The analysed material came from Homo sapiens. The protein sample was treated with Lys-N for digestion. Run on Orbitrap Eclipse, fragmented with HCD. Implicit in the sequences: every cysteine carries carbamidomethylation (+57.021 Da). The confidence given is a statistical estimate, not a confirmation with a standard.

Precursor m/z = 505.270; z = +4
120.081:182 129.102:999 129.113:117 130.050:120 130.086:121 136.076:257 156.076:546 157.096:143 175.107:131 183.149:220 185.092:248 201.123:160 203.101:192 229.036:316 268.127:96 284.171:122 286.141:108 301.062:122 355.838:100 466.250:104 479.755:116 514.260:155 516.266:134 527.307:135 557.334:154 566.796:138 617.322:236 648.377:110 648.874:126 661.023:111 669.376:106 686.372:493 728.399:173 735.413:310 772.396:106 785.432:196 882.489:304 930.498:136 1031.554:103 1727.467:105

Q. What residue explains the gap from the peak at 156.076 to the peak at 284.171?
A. It works out to 128.095, which fits lysine (K) (residue mass 128.095).

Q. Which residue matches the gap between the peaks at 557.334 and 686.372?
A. Spacing 129.038 -> glutamate (E), residue mass 129.043.

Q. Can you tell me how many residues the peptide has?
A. Length: 18 residues.

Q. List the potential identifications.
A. KVVTEEVTTTTTTITEKH (99%)

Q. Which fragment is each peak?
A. 156.08 is y1 | 284.17 is y2 | 514.26 is y4 | 516.27 is y9^2 | 557.33 is b5 | 566.80 is y10^2 | 617.32 is y11^2 | 686.37 is b6 | 728.40 is y6 | 785.43 is b7 | 930.50 is y8 | 1031.55 is y9

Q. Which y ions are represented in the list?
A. y1, y2, y4, y6, y8, y9, y10 and y11.